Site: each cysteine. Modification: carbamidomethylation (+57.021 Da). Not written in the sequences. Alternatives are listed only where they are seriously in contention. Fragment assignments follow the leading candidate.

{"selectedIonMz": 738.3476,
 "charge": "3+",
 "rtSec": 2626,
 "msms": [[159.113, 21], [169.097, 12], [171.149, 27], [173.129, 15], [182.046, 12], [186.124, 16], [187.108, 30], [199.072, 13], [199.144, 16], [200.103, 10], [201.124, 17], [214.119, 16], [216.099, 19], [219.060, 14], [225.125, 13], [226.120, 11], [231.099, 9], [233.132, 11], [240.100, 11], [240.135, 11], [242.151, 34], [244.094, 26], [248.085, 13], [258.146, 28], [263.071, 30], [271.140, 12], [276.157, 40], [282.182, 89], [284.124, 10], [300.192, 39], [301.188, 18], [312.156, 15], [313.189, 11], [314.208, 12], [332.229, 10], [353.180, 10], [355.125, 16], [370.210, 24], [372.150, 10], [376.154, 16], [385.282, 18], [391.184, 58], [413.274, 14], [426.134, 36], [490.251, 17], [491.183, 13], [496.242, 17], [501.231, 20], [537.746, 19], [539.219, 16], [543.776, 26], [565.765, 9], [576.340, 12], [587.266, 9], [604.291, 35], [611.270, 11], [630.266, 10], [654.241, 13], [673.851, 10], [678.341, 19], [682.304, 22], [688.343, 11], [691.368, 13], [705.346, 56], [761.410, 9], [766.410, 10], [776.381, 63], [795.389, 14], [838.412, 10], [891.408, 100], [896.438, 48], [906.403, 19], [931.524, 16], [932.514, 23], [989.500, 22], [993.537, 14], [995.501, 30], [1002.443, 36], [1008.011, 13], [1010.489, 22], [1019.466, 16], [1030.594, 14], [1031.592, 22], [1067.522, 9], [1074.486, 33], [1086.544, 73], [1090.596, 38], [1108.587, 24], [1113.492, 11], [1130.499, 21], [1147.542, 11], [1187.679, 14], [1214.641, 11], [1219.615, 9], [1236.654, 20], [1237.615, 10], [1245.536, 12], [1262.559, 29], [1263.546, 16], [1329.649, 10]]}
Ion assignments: 276.157 is y2 +EK, 391.184 is y3 +D, 490.251 is y4 +V, 604.291 is y5 +N, 705.346 is y6 +T, 353.180 is y6 2+, 776.381 is y7 +A, 891.408 is y8 +D, 1019.466 is y9 +Q, 1262.559 is y11 +DQ, 187.108 is b2 +VS, 300.192 is b3 +L, 413.274 is b4 +L, 576.340 is b5 +Y, 691.368 is b6 +D, 838.412 is b7 +M(ox), 258.146 is y2-H2O, 587.266 is y5-NH3, 1002.443 is y9-NH3, 501.231 is y9-H2O 2+, 1130.499 is y10-NH3, 1245.536 is y11-NH3, 169.097 is b2-H2O, 282.182 is b3-H2O, 159.113 is a2, 385.282 is a4, 314.208 is int. SLL, 372.150 is int. DQQ, 376.154 is int. DM(ox)I, 426.134 is int. YDM(ox), 491.183 is int. DM(ox)ID, 539.219 is int. LYDM(ox)
Assignment: VSLLYDM(ox)IDQQDATNVDEK
Certainty: 99%
Modified residues: oxidation on M7
Chemical formula: C93H149N23O37S
Monoisotopic mass: 2212.0205 Da
Matched intensity: 43%
Backbone bonds with an ion: 15 of 18
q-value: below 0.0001
Protein match: Thioredoxin domain-containing protein (FUG_LOCUS343290, A0A4E9EDH4)
Protein positions: 146-164
Protein's organism: Gibberella zeae
Measured neutral mass: 2212.021 Da

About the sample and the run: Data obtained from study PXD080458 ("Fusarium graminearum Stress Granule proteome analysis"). The sample was taken from Fusarium graminearum. Experimental condition: extract: stress granule-enriched fraction. Cleaved with trypsin. The spectra were recorded on Q Exactive.